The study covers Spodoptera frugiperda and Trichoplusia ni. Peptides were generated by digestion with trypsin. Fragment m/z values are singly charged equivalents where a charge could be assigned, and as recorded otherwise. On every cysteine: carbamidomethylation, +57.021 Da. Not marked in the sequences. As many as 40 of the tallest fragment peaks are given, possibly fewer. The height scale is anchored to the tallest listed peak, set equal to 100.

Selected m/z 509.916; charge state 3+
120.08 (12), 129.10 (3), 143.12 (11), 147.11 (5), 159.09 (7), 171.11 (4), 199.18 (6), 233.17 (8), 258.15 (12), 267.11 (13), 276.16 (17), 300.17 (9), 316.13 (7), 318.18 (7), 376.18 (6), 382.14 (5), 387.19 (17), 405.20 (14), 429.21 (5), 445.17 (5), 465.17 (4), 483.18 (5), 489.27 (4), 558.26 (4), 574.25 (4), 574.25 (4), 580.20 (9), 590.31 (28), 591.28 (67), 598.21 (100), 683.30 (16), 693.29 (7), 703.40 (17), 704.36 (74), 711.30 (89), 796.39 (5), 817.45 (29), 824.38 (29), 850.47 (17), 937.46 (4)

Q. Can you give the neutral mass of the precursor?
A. 1526.726 Da; that is (m/z − 1.00728) times 3.

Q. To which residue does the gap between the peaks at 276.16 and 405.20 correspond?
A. The gap amounts to 129.04; the matching residue is glutamate (E) at residue mass 129.04.

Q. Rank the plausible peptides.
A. {"HEDTDILLWEEK": 0.99}

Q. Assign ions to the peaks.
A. 129.10 is y1-H2O; 147.11 is y1; 159.09 is immonium W; 258.15 is y2-H2O; 267.11 is b2; 276.16 is y2; 300.17 is internal LW; 316.13 is internal WE; 382.14 is b3; 387.19 is y3-H2O; 405.20 is y3; 429.21 is internal LWE; 445.17 is internal WEE; 465.17 is b4-H2O; 483.18 is b4; 558.26 is internal LWEE; 574.25 is y4-NH3; 580.20 is b5-H2O; 591.28 is y4; 598.21 is b5; 683.30 is a6; 693.29 is b6-H2O; 704.36 is y5; 711.30 is b6; 796.39 is a7; 817.45 is y6; 824.38 is b7; 937.46 is b8

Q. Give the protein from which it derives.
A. SFRICE_018160 (SFRICE_018160, A0A2H1VR70, Spodoptera frugiperda), residues 372 to 383; the same sequence is also encoded elsewhere (other genes: 2).

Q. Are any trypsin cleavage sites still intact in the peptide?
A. No missed cleavages.

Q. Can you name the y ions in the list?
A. y1, y2, y3, y4, y5 and y6.

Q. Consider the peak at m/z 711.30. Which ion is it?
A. m/z 711.30: b6, the first 6 residues (HEDTDI), charge 1+.